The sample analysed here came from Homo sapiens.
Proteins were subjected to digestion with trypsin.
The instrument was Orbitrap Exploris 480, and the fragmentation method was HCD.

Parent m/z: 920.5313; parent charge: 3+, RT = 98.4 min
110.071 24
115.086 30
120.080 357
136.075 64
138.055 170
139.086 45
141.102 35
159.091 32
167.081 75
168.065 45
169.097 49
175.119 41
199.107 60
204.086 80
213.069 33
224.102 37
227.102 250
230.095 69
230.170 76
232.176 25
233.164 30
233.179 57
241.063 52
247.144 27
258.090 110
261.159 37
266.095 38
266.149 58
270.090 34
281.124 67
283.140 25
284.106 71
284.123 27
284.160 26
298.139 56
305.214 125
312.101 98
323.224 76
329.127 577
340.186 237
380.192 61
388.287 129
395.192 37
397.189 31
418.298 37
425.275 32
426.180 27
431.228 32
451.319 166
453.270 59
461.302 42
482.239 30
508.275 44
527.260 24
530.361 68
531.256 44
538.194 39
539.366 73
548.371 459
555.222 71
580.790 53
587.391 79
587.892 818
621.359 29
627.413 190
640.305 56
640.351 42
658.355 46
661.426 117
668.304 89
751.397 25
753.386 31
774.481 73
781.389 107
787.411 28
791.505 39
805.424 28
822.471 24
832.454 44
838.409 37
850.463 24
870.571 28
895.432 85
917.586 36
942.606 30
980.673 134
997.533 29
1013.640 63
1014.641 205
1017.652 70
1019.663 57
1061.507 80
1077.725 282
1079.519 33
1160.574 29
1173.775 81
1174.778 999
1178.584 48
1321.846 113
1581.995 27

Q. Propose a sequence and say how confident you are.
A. C[Carbamidomethyl]PAPELLGGPSVFLFPPK[TMTpro]PK[TMTpro]
ID confidence: 0.99

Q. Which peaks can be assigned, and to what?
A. {"120.080": "F immonium", "141.102": "internal-PA-CO", "169.097": "internal-PA", "199.107": "internal-PE-CO", "227.102": "internal-PE", "230.095": "a2", "233.164": "internal-FL-CO", "247.144": "internal-VF", "258.090": "b2", "261.159": "internal-FL", "266.149": "internal-PAP", "284.160": "internal-PSV", "298.139": "internal-APE", "305.214": "tag ion", "329.127": "b3", "340.186": "internal-PEL", "395.192": "internal-PAPE", "426.180": "b4", "431.228": "internal-PSVF", "451.319": "y1", "453.270": "internal-PELL", "508.275": "internal-PAPEL", "530.361": "y2-H2O", "539.366": "y4 2+", "548.371": "y2", "555.222": "b5", "587.892": "y5 2+", "621.359": "internal-PAPELL", "627.413": "internal-PPK[TMTpro]", "661.426": "y6 2+", "668.304": "b6", "774.481": "internal-FPPK[TMTpro]", "781.389": "b7", "791.505": "y8 2+", "838.409": "b8", "895.432": "b9", "980.673": "y3", "1061.507": "b11-H2O", "1077.725": "y4", "1079.519": "b11", "1160.574": "b12-H2O", "1174.778": "y5", "1178.584": "b12", "1321.846": "y6", "1581.995": "y8"}

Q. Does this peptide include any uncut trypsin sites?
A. No missed cleavages.

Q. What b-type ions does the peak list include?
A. b2, b3, b4, b5, b6, b7, b8, b9, b11 and b12.